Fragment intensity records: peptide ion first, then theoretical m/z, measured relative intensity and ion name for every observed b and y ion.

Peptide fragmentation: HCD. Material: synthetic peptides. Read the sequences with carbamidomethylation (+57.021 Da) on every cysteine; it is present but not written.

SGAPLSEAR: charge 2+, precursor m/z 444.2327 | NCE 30
<pre>
145.0608 Th, 37 = b2;
175.1190 Th, 8 = y1;
216.0979 Th, 13 = b3;
246.1561 Th, 13 = y2;
313.1506 Th, 1 = b4;
336.6874 Th, 100 = y6²⁺;
372.2060 Th, 5 = y7²⁺;
375.1987 Th, 4 = y3;
462.2307 Th, 54 = y4;
575.3148 Th, 31 = y5;
672.3675 Th, 76 = y6;
743.4046 Th, 5 = y7;
800.4261 Th, 1 = y8
</pre>

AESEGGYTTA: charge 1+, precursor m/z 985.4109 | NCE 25
<pre>
191.1026 Th, 7 = y2;
201.0870 Th, 9 = b2;
288.1190 Th, 6 = b3;
292.1503 Th, 13 = y3;
417.1616 Th, 7 = b4;
455.2137 Th, 12 = y4;
474.1831 Th, 7 = b5;
512.2351 Th, 7 = y5;
531.2045 Th, 24 = b6;
569.2566 Th, 25 = y6;
694.2679 Th, 100 = b7;
698.2991 Th, 16 = y7;
785.3312 Th, 43 = y8;
795.3156 Th, 84 = b8;
896.3632 Th, 47 = b9
</pre>

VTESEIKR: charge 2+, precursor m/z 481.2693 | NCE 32
<pre>
175.1190 Th, 69 = y1;
201.1234 Th, 50 = b2;
431.7351 Th, 78 = y7²⁺;
632.3726 Th, 62 = y5;
761.4152 Th, 100 = y6;
862.4629 Th, 85 = y7
</pre>

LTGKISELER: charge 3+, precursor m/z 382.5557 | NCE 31
<pre>
175.1190 Th, 17 = y1;
215.1390 Th, 4 = b2;
304.1616 Th, 6 = y2;
400.2554 Th, 12 = b4;
417.2456 Th, 16 = y3;
437.7533 Th, 8 = y7²⁺;
466.2640 Th, 10 = y8²⁺;
516.7878 Th, 11 = y9²⁺;
546.2882 Th, 9 = y4;
633.3203 Th, 100 = y5;
746.4043 Th, 87 = y6;
874.4993 Th, 6 = y7;
931.5208 Th, 1 = y8
</pre>

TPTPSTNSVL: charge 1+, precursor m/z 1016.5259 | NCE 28
<pre>
199.1077 Th, 8 = b2;
300.1554 Th, 3 = b3;
397.2082 Th, 1 = b4;
484.2402 Th, 12 = b5;
533.2930 Th, 2 = y5;
585.2878 Th, 9 = b6;
699.3308 Th, 14 = b7;
717.3777 Th, 100 = y7;
786.3629 Th, 17 = b8;
818.4254 Th, 18 = y8;
885.4312 Th, 38 = b9;
915.4782 Th, 12 = y9
</pre>

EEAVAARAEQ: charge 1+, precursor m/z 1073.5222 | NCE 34
<pre>
147.0764 Th, 15 = y1;
259.0925 Th, 31 = b2;
276.1190 Th, 6 = y2;
330.1296 Th, 100 = b3;
347.1561 Th, 11 = y3;
429.1980 Th, 43 = b4;
500.2351 Th, 34 = b5;
503.2572 Th, 15 = y4;
571.2722 Th, 16 = b6;
574.2944 Th, 16 = y5;
645.3315 Th, 15 = y6;
727.3734 Th, 64 = b7;
744.3999 Th, 9 = y7;
798.4105 Th, 24 = b8;
815.4370 Th, 95 = y8;
927.4531 Th, 95 = b9;
944.4796 Th, 49 = y9
</pre>

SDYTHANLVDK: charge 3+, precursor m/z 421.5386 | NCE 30
<pre>
147.1128 Th, 52 = y1;
181.1077 Th, 1 = y3²⁺;
203.0663 Th, 44 = b2;
237.6497 Th, 1 = y4²⁺;
262.1397 Th, 82 = y2;
302.6217 Th, 1 = b5²⁺;
338.1403 Th, 2 = b6²⁺;
361.2082 Th, 20 = y3;
398.7192 Th, 100 = y7²⁺;
449.2431 Th, 61 = y8²⁺;
474.2922 Th, 8 = y4;
530.7747 Th, 38 = y9²⁺;
588.2882 Th, 18 = y10²⁺;
659.3723 Th, 67 = y6;
675.2733 Th, 2 = b6;
789.3162 Th, 5 = b7;
796.4312 Th, 38 = y7;
897.4789 Th, 14 = y8;
902.4003 Th, 3 = b8
</pre>

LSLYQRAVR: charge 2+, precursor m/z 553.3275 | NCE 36
<pre>
175.1190 Th, 100 = y1;
201.1234 Th, 45 = b2;
251.1664 Th, 2 = y4²⁺;
274.1874 Th, 9 = y2;
314.2074 Th, 2 = b3;
315.1957 Th, 3 = y5²⁺;
345.2245 Th, 18 = y3;
396.7274 Th, 8 = y6²⁺;
453.2694 Th, 21 = y7²⁺;
496.7854 Th, 33 = y8²⁺;
629.3842 Th, 4 = y5;
761.4304 Th, 15 = b6;
792.4475 Th, 9 = y6;
832.4676 Th, 21 = b7;
931.5359 Th, 33 = b8;
992.5636 Th, 3 = y8
</pre>